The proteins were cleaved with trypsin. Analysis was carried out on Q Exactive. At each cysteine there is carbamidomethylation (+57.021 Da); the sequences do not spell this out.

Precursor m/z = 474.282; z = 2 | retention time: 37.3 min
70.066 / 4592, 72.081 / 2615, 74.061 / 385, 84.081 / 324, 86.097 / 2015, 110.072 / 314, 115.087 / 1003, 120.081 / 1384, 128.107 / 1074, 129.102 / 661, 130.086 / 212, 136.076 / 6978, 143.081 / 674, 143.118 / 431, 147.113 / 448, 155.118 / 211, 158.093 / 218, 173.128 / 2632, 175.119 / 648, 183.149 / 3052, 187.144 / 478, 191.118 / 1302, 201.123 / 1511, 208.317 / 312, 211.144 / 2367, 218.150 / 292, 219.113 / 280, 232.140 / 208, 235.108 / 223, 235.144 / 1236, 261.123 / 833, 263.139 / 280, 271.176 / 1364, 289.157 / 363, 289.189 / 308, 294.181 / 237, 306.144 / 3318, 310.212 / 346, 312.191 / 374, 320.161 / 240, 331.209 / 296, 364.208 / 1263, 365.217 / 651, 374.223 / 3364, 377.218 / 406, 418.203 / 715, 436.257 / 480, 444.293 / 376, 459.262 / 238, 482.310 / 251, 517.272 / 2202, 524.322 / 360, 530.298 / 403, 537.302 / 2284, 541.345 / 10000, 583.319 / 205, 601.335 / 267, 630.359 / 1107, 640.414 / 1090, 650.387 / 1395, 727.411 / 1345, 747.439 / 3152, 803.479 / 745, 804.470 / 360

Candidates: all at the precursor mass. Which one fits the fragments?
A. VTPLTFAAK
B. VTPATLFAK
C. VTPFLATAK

Answer: A
Per candidate, the matched b and y ions number 9 for A, 7 for B and 6 for C.

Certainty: 99%
Peak labels:
immonium P	70.066
y7²⁺	374.223
y7	747.439
a2	173.128
immonium V	72.081
y5	537.302
immonium L/I	86.097
b2	201.123
y6	650.387
immonium F	120.081
y3-H2O	271.176
y1-H2O	129.102
y7-H2O²⁺	365.217
y4	436.257
y1	147.113
internal PLTFA	530.298
immonium T	74.061
internal TPL	312.191
immonium K-NH3	84.081
y3	289.189
y2	218.150
internal PLTFAA	601.335
internal TFA	320.161
internal PLTF	459.262
internal TPL-H2O	294.181
y1-NH3	130.086
Probable second peptide in the scan: AAYVPLVGR, charge 2, m/z 473.28; its peaks: b2 143.081, y1 175.119, y2 232.140, b3 306.144, y3 331.209, y4 444.293, y5 541.345, y6 640.414, y7 803.479